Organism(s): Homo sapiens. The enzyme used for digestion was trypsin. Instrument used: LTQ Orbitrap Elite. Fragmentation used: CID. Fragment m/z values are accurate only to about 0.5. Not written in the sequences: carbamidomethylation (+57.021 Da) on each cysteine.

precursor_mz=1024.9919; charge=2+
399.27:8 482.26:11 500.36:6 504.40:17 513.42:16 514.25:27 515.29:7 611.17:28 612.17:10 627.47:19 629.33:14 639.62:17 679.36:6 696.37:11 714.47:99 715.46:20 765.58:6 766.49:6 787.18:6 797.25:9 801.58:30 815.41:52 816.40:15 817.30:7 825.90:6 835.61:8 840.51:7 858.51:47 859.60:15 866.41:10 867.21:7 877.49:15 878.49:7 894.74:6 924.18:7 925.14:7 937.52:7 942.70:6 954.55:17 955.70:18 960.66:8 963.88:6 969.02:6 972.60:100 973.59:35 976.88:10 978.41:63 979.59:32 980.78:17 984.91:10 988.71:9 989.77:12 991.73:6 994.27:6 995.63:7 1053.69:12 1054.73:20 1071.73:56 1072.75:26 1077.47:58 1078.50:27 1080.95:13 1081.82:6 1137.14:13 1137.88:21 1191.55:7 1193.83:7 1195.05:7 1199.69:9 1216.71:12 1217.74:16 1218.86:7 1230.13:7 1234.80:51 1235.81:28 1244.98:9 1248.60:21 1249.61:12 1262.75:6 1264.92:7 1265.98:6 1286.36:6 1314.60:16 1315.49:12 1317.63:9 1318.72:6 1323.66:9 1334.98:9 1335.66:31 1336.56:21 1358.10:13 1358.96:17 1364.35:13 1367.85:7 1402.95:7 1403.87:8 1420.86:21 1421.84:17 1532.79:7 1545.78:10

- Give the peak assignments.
  y(4): 504.40
y(6): 714.47
y(7): 801.58
y(8): 858.51
y(9): 972.60
y(10): 1071.73
y(11): 1234.80
y(12): 1420.86
y(14)^2+: 825.90
b(4): 399.27
b(5): 500.36
b(6): 629.33
b(7): 815.41
b(8): 978.41
b(9): 1077.47
b(10): 1191.55
b(11): 1248.60
b(12): 1335.66
b(14): 1545.78
y(8)-H2O: 840.51
y(9)-H2O: 954.55
y(10)-H2O: 1053.69
y(11)-H2O: 1216.71
y(13)-NH3: 1532.79
y(13)-H2O^2+: 766.49
b(5)-H2O: 482.26
b(12)-H2O: 1317.63
y(6) isotope: 715.46
b(7) isotope: 816.40
y(8) isotope: 859.60
y(9) isotope: 973.59
b(8) isotope: 979.59
y(10) isotope: 1072.75
b(9) isotope: 1078.50
y(11) isotope: 1235.81
b(11) isotope: 1249.61
b(12) isotope: 1336.56
y(12) isotope: 1421.84

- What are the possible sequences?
  1. (-17.03)-QMGVTEWYVNGSPIDTLR	very strong, 99%

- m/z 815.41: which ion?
  m/z 815.41 is assigned as b(7), that is, the first 7 residues (QMGVTEW), charge 1+.

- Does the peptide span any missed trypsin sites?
  None were missed.

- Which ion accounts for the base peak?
  The peak at m/z 972.60 comes from y(9), that is, the last 9 residues (NGSPIDTLR), charge 1+.

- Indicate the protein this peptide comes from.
  Protein Wiz (WIZ, O95785), residues 1068 to 1085.